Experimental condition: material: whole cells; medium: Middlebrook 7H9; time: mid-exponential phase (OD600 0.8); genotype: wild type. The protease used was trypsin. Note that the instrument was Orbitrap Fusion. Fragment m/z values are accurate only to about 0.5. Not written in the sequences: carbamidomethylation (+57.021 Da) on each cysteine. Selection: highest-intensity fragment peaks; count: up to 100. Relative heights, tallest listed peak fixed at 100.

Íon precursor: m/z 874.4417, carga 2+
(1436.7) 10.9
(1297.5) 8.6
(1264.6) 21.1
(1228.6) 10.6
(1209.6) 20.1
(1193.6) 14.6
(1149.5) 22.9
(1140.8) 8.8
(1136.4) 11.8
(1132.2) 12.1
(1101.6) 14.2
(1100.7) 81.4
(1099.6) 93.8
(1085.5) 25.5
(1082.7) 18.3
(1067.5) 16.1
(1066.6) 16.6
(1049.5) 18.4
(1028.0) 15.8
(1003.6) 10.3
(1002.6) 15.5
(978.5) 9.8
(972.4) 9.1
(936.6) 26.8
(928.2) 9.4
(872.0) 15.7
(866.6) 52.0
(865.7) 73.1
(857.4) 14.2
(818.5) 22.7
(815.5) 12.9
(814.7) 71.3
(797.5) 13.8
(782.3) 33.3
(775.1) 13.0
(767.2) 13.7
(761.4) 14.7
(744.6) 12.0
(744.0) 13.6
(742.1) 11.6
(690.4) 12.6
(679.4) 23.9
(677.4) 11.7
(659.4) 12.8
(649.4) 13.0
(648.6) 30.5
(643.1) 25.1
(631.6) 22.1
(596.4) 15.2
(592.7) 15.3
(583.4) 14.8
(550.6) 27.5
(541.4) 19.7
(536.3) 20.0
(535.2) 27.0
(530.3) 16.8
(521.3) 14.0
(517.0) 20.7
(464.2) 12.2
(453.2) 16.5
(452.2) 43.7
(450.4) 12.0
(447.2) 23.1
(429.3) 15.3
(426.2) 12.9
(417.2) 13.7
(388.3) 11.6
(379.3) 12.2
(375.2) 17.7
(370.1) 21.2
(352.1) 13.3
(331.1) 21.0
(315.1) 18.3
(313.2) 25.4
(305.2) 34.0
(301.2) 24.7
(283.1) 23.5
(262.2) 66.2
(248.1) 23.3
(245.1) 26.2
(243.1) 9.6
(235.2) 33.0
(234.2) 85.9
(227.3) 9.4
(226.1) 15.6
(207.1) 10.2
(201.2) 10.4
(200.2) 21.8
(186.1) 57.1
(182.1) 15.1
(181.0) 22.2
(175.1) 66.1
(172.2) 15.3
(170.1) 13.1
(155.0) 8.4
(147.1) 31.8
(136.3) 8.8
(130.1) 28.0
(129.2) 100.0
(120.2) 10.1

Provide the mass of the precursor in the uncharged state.
M = (m/z − 1.00728) × 2 = 1746.869 Da.

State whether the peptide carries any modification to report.
No.

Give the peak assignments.
147.1 y1 +K, 248.1 y2 +T, 305.2 y3 +G, 452.2 y4 +F, 679.4 y6 +NI, 1002.6 y9 +HSV, 1099.6 y10 +P, 643.1 y12 2+ +GK, 744.0 y14 2+ +SD, 262.2 b2 +NF, 464.2 b4 +SD, 521.3 b5 +G, 129.2 y1-H2O, 245.1 b2-NH3, 331.1 b3-H2O, 447.2 b4-NH3, 234.2 a2, 865.7 p-H2O 2+, 120.2 F immonium, 453.2 y4 isotope, 1003.6 y9 isotope, 1100.7 y10 isotope

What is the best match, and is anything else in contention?
NFSDGKPHSVNIFGTK
Est. probability: 99%

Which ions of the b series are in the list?
b2, b4 and b5.

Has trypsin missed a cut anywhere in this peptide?
No, none.